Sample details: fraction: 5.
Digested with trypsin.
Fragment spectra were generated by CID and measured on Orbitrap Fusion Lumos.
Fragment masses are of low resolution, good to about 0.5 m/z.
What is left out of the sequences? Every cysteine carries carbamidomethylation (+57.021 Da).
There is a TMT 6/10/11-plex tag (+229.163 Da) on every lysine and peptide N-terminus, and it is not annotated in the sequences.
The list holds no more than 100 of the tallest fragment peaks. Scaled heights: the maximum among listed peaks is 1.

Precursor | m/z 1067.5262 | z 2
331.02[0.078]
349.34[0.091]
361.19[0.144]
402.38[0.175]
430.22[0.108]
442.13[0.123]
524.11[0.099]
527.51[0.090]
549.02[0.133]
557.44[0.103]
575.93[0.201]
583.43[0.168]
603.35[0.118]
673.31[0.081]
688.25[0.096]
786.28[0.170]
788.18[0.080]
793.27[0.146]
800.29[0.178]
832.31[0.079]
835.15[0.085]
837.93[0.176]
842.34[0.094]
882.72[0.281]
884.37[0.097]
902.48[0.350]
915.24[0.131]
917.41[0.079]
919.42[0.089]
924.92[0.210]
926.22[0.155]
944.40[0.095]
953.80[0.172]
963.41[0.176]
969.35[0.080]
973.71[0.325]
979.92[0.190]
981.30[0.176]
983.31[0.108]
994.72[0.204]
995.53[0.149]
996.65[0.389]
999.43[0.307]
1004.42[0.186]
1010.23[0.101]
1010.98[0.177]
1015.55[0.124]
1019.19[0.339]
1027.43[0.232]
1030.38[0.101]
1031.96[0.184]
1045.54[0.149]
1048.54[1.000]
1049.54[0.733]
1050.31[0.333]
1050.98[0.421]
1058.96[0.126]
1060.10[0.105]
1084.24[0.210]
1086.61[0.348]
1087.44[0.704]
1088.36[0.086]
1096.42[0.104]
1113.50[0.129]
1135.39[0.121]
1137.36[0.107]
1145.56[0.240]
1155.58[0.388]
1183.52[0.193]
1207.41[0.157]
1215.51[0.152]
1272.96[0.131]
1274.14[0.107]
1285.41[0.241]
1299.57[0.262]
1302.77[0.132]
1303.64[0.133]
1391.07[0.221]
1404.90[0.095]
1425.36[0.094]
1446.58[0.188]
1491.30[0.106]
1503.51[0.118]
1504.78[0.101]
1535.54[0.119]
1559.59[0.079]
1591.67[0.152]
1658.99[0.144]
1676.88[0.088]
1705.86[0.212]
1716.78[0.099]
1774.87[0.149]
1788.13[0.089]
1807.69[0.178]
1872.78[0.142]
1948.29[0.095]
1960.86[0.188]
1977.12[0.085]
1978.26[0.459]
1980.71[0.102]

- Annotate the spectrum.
  y_3 +VSR at 361.19, y_8 at 902.48, y_10 +PS at 1086.61, y_11 +E at 1215.51, y_12 +S at 1302.77, y_14 +GS at 1446.58, b_1 +T at 331.02, b_2 +V at 430.22, b_5 +NSG at 688.25, b_7 +GS at 832.31, b_8 +S at 919.42, b_9 +E at 1048.54, b_10 +P at 1145.56, b_14 at 1559.59, b_15 +V at 1658.99, b_17 +DV at 1872.78, b_9-H2O at 1030.38, a_2 at 402.38, a_4 at 603.35, b_9 iso1 at 1049.54, y_12 iso1 at 1303.64

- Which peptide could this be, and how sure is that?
  1. TVNSGGSSEPSPTEVDVSR 0.99

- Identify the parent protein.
  F-box only protein 38 (FBXO38, Q6PIJ6), residues 730 to 748.